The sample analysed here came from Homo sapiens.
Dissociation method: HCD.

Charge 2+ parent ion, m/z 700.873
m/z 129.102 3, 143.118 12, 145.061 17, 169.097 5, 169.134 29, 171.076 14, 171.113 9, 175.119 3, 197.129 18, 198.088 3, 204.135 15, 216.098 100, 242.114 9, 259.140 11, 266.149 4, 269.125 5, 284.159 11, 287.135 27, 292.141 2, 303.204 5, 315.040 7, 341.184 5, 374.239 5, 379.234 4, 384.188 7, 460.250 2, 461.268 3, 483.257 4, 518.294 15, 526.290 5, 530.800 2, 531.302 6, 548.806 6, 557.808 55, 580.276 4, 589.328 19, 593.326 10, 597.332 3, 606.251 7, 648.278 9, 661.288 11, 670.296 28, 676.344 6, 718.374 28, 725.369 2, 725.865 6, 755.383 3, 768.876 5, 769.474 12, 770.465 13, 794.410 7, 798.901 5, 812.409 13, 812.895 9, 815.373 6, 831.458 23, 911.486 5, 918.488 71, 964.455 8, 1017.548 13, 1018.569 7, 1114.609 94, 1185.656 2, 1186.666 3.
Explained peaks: b3 216.098, y12 1114.609, y10 918.488, y12^2 557.808, int. PV-CO 169.134, y8 718.374, b4 287.135, y9 831.458, y7 589.328, int. PV 197.129, b2 145.061, y2 204.135, y6 518.294, y11 1017.548, b9 812.409, int. AV-CO 143.118, int. PVS 284.159, a4 259.140, y13^2 593.326, int. AV 171.113, b5 384.188, b9-H2O 794.410, y12-H2O^2 548.806, b4-H2O 269.125, y4 374.239, int. PVSIE 526.290, y3 303.204, int. AP 169.097, b6 483.257, int. PVS-H2O 266.149, y1-H2O 129.102, b3-H2O 198.088, y5 461.268, y13 M+1 1186.666, y13 1185.656
Ranked matches:
#1 SGAAPVSIEAGSAVGK	firm, 99%
Modified residues: none
Monoisotopic mass: 1399.7307 Da
Explained intensity: 76%
Cleavages seen: 13 of 15
Protein: Mucin-20 (MUC20, Q8N307)
Position in protein: 547-562
Taxon: Homo sapiens
Precursor neutral mass: 1399.731 Da
Order not fixed by the main ion series: S1-G2, G15-K16